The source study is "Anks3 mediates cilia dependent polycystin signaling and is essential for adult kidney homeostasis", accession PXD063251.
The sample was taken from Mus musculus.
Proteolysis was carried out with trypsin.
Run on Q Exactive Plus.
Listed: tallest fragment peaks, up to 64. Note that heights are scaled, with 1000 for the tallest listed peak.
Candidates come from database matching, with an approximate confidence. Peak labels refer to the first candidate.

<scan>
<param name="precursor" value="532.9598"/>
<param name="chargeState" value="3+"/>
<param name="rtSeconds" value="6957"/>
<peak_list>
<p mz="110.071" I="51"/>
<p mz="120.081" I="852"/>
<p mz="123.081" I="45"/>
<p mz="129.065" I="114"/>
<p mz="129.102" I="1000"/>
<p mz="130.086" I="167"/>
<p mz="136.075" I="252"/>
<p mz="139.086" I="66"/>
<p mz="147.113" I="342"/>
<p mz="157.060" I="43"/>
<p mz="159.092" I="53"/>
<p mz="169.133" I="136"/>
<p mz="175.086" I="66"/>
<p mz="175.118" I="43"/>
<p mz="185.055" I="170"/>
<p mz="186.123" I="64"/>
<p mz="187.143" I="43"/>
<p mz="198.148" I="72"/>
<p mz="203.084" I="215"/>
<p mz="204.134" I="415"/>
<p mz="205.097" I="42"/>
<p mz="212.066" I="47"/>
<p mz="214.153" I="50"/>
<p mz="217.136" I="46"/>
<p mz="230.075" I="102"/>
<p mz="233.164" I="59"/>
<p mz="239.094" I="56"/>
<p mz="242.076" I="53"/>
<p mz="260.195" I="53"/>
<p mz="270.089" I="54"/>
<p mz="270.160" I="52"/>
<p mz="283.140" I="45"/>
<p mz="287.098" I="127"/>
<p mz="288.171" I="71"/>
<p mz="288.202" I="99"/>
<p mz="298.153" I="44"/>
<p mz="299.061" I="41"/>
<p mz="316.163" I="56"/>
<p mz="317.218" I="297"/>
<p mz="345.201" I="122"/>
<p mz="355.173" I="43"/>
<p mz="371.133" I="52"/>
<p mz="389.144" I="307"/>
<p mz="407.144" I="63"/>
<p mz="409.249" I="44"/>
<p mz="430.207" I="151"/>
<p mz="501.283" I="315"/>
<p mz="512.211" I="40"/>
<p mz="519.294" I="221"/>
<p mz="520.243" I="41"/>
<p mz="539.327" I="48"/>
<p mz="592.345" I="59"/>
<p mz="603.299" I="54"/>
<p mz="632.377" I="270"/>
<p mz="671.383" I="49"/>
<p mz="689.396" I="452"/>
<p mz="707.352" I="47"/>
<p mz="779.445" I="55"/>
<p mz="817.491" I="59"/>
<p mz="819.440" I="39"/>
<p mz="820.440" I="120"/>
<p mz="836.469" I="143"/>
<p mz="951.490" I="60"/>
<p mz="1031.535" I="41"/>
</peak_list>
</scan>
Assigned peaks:
y1 +K: 147.113
y2 +I: 260.195
y3^2+ +F: 204.134
y6 +GGA: 592.345
y7 +P: 689.396
y7^2+: 345.201
y8 +K: 817.491
y8^2+: 409.249
y10^2+ +FI: 539.327
b3 +MM(+15.99)Q: 407.144
y1-H2O: 129.102
y1-NH3: 130.086
internal PGGA: 283.140
internal PGGAF: 430.207
Imm-F: 120.081
Candidate: MM(+15.99)QIFIKPGGAFIK - 60% or M(+15.99)MQIFIKPGGAFIK - 35%
Measured neutral mass: 1595.858 Da